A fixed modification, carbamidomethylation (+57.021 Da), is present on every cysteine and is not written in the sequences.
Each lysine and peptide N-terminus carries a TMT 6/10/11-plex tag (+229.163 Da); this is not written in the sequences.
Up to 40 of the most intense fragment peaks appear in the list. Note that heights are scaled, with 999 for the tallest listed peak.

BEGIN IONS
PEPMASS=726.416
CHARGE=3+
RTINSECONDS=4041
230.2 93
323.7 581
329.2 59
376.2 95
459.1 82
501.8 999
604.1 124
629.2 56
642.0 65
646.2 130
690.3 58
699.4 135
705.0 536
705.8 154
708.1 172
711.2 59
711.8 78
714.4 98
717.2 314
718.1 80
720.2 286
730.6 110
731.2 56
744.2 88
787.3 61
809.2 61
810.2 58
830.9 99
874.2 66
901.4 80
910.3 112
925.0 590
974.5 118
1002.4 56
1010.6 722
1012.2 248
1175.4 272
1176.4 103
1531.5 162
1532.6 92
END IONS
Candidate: VTSSIPVFDLQDGGRK (firm, 99%)
Modifications: only the fixed ones | Monoisotopic mass: 2176.2258 Da | Share of listed intensity explained: 61% | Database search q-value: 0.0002 | From protein: Pogo transposable element with ZNF domain (Pogz, Q8BZH4)
Annotated peaks:
323.7: y4++
329.2: b1+
376.2: y1+
501.8: y7++
604.1: b4+
629.2: y4-NH3+
646.2: y4+
717.2: b5+
718.1: b5+ iso1
720.2: precursor-H2O+++
730.6: y11++
744.2: y5-NH3+
787.3: y12++
830.9: y13++
874.2: y14++
901.4: b15++
925.0: y15++
1002.4: y7+
1175.4: b9+
1176.4: b9+ iso1
1531.5: b12+
1532.6: b12+ iso1

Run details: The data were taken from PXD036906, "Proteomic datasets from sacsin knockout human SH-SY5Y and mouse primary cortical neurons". This sample is of Mus musculus origin. The digestion used trypsin. Fragmentation type: CID. Fragment m/z values are accurate only to about 0.5.